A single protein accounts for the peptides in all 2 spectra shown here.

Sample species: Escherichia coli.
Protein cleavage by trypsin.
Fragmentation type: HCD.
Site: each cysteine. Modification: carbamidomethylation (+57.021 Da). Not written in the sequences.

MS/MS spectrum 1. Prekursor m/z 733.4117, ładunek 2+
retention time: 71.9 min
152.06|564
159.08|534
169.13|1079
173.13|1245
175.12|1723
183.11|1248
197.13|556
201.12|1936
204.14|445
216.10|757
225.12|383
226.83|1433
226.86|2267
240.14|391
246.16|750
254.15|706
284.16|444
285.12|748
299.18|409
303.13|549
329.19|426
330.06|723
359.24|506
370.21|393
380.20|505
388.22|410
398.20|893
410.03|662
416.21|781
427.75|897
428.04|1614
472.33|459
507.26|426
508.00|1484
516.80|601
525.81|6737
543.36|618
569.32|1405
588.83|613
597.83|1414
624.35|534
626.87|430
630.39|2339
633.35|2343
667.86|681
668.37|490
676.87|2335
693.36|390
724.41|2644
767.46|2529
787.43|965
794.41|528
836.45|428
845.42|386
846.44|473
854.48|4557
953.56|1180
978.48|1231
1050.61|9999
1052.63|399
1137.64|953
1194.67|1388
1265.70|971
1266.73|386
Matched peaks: 175.12: y1, 246.16: y2, 359.24: y3, 472.33: y4, 543.36: y5, 630.39: y6, 767.46: y7, 854.48: y8, 427.75: y8++, 953.56: y9, 1050.61: y10, 525.81: y10++, 1137.64: y11, 569.32: y11++, 1194.67: y12, 597.83: y12++, 1265.70: y13, 633.35: y13++, 676.87: y14++, 201.12: b2, 329.19: b4, 416.21: b5, 516.80: y10-H2O++, 588.83: y12-H2O++, 624.35: y13-H2O++, 667.86: y14-H2O++, 183.11: b2-H2O, 254.15: b3-H2O, 398.20: b5-H2O, 173.13: a2, 388.22: a5, 724.41: p-H2O++, 159.08: internal SA, 169.13: internal PV-CO, 197.13: internal PV, 216.10: internal SAG, 284.16: internal SPV
Assignment: LSAGSPVSHSALIAR
Probability: 99%
Close rivals: nothing close

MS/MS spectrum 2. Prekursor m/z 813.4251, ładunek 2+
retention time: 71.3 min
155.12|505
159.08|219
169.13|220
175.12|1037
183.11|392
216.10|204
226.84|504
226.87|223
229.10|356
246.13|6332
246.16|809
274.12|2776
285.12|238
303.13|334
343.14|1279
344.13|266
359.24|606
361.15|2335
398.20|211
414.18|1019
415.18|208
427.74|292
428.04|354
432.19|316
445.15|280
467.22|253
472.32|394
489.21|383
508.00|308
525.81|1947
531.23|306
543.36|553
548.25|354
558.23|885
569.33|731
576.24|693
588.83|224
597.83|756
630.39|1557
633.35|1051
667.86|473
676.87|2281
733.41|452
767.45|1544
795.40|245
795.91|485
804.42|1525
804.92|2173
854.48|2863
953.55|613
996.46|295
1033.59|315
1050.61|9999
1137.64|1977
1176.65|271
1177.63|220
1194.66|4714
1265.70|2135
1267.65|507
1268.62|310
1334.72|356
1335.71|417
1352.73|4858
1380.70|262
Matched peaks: 175.12: y1, 246.16: y2, 359.24: y3, 472.32: y4, 543.36: y5, 630.39: y6, 767.45: y7, 854.48: y8, 427.74: y8++, 953.55: y9, 1050.61: y10, 525.81: y10++, 1137.64: y11, 569.33: y11++, 1194.66: y12, 597.83: y12++, 1265.70: y13, 633.35: y13++, 1352.73: y14, 676.87: y14++, 733.41: y15++, 274.12: b2, 361.15: b3, 432.19: b4, 489.21: b5, 576.24: b6, 996.46: b10, 1380.70: b14, 1033.59: y10-NH3, 1176.65: y12-H2O, 1177.63: y12-NH3, 588.83: y12-H2O++, 1334.72: y14-H2O, 1335.71: y14-NH3, 667.86: y14-H2O++, 343.14: b3-H2O, 414.18: b4-H2O, 558.23: b6-H2O, 246.13: a2, 548.25: a6, 804.42: p-H2O++, 804.92: p-NH3++, 159.08: internal SA, 216.10: internal SAG, 303.13: internal SAGS
Assignment: CLSAGSPVSHSALIAR
Probability: 99%
Close rivals: nothing close

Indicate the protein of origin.
PEP-dependent dihydroxyacetone kinase, phosphoryl donor subunit DhaM (dhaM, P37349).

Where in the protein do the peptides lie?
CLSAGSPVSHSALIAR (421-436), LSAGSPVSHSALIAR (422-436).

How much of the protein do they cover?
A total of 16 of 472 residues (3%).